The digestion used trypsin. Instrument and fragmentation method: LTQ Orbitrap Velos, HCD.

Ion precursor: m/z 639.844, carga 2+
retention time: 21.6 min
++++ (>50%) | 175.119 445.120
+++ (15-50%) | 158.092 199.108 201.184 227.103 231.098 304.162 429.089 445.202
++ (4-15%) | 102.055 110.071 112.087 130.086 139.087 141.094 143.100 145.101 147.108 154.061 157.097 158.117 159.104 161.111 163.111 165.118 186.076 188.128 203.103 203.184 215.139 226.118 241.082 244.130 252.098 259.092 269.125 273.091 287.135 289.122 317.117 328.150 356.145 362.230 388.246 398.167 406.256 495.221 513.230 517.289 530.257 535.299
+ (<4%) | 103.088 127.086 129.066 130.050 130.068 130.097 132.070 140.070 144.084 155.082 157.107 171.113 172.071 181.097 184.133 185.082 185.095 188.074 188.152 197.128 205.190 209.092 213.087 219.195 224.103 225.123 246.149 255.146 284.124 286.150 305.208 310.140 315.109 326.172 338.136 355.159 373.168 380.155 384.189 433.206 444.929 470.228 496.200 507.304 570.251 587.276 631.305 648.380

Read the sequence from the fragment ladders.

Since the precursor at m/z 639.844 has charge 2+, its neutral mass is 1277.673 Da.

y ladder from the C-terminus, baseline water + proton = 19.018:
y1 175.119: +156.101 = R
y2 304.162: +129.043 = E
y3 433.206: +129.044 = E
y4 530.257: +97.051 = P
y5 631.305: +101.048 = T
Step from the final y ion to the whole peptide (MH+): 647.38 = a gap, not read here

b-ion ladder, read starting at the N-terminus, from a single proton (1.007):
b1 406.256: +405.249 = T with the terminal +304.21
b2 535.299: +129.043 = E
b3 648.380: +113.081 = L/I

Peptide: [+304.2054]-TELTPEER | calculated mass: 1277.677 Da. Caveat: nothing in these steps tells L from I.

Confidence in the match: very high, 99%
Matched peaks:
immonium E: 102.055
immonium R-NH3: 112.087
y1-H2O: 157.107
y1-NH3: 158.092
y1: 175.119
y2-H2O: 286.150
y2-NH3: 287.135
y2: 304.162
cleaved tag: 305.208
int(TPE-H2O): 310.140
int(TPE): 328.150
int(PEE-H2O): 338.136
int(PEE): 356.145
b1: 406.256
y3: 433.206
a2: 507.304
y4-NH3: 513.230
b2-H2O: 517.289
y4: 530.257
b2: 535.299
y5: 631.305
b3: 648.380